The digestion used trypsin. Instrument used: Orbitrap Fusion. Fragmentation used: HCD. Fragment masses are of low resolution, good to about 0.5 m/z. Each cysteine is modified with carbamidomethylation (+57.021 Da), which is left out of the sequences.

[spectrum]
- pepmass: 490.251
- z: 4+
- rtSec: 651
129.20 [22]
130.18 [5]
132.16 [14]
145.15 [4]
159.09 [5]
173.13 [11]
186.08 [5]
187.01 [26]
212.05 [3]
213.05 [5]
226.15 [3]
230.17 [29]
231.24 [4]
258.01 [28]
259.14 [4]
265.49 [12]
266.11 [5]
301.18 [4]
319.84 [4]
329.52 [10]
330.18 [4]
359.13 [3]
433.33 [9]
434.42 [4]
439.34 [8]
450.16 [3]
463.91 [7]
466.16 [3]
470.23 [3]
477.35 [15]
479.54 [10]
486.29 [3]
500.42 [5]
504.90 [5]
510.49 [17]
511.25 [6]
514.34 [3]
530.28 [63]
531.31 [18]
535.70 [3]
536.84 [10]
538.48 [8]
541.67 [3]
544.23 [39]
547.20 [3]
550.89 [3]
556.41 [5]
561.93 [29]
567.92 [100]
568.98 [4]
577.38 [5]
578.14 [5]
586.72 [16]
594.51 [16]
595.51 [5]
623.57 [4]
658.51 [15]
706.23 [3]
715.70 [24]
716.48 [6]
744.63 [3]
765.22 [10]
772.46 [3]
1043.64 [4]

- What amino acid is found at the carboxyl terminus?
  Arginine (R)

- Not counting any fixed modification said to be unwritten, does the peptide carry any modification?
  No.

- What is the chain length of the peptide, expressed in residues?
  20 residues.

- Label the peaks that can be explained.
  {"y5": 433.33, "y6": 530.28, "y11++": 479.54, "y12++": 536.84, "y13++": 594.51, "y14+++": 439.34, "y15++": 715.70, "y16++": 765.22, "y16+++": 510.49, "y17+++": 544.23, "y18+++": 567.92, "b2": 258.01, "b12++": 586.72, "a2": 230.17, "b5++ or y6++": 265.49, "b14+++ or y15+++": 477.35, "y7 or y14++": 658.51, "imm W": 159.09, "y5 M+1": 434.42, "y6 M+1": 531.31}

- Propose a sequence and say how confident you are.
  AWATVNKDDGGGKKPGGSGR, probability 0.99

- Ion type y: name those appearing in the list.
  y5, y6, y11, y12, y13, y14, y15, y16, y17 and y18.